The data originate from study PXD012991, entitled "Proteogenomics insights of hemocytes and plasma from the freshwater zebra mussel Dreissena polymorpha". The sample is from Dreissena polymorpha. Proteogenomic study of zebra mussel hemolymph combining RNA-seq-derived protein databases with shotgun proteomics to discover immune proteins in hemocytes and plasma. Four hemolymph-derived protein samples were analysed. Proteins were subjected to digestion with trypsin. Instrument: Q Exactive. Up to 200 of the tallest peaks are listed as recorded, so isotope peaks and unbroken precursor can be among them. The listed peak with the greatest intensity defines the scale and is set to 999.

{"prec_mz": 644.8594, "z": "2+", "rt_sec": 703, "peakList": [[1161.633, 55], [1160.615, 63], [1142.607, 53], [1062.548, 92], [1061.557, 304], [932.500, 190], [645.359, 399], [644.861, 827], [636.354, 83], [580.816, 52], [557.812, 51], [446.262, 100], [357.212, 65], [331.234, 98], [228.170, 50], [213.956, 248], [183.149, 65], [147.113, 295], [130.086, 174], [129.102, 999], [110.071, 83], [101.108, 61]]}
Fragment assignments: 129.102: y1-H2O, 644.861: parent++, 645.359: parent++ 13C, 1061.557: y9, 147.113: y1, 932.500: y8, 130.086: y1-NH3, 446.262: y4, 331.234: y3, 636.354: parent-NH3++, 357.212: b3, 1160.615: y10, 101.108: a1, 1142.607: b10, 580.816: y10++, 228.170: b2
Best match: KVETQEKDALK
Posterior probability: 99%
Not ruled out: nothing close
Mods: none | Precursor mass error: +0.6 ppm | Matched intensity: 87% | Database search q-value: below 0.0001 | From protein: Thymosin beta (DPMN_113171, A0A9D4KH13) | Protein positions: 127-137 | Neutral mass: 1287.704 Da | Residues the ladder does not order: T4-K7, A9-L10